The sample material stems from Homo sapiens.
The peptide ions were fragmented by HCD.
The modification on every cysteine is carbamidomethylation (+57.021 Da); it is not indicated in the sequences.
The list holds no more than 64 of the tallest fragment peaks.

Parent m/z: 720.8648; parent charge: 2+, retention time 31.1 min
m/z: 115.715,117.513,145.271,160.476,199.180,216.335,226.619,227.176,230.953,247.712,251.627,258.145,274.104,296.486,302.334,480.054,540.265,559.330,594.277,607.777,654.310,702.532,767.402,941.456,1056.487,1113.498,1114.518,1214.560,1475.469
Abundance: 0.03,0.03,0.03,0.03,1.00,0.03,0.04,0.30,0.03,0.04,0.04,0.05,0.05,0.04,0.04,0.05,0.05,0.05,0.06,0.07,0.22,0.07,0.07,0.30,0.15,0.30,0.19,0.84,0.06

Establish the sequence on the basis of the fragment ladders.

For the precursor at m/z 720.8648 in charge state 2+, the neutral mass is 1439.715 Da.

y ladder, starting at 19.018 for water plus a proton, read from the C-terminus:
y? 540.265: +521.247 = a gap that this step does not resolve
y? 654.310: +114.045 = N
y? 767.402: +113.092 = L/I
y? 941.456: +174.054 = perhaps S + S
y? 1056.487: +115.031 = D
y? 1113.498: +57.011 = G
y? 1214.560: +101.062 = T
Step from the final y ion to the whole peptide (MH+): 226.16 = perhaps L/I + L/I

Putting the steps together: [gap 226.16]TGD[gap 174.054]LN[gap 521.247]. This is not a full sequence. L = Leu or Ile.

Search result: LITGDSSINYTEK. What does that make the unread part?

226.16: LI, 226.168 by calculation
174.054: SS, 174.064 by calculation
521.247: YTEK, 521.249 by calculation
Whole peptide: calculated 1439.714 Da, measured 1439.715.

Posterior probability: 99%
Fragment assignments: 540.265: y4 | 654.310: y5 | 767.402: y6 | 941.456: y8 | 1056.487: y9 | 1113.498: y10 | 1214.560: y11 | 607.777: y11++ | 227.176: b2 | 258.145: y2-H2O | 199.180: a2 | 274.104: internal-TGD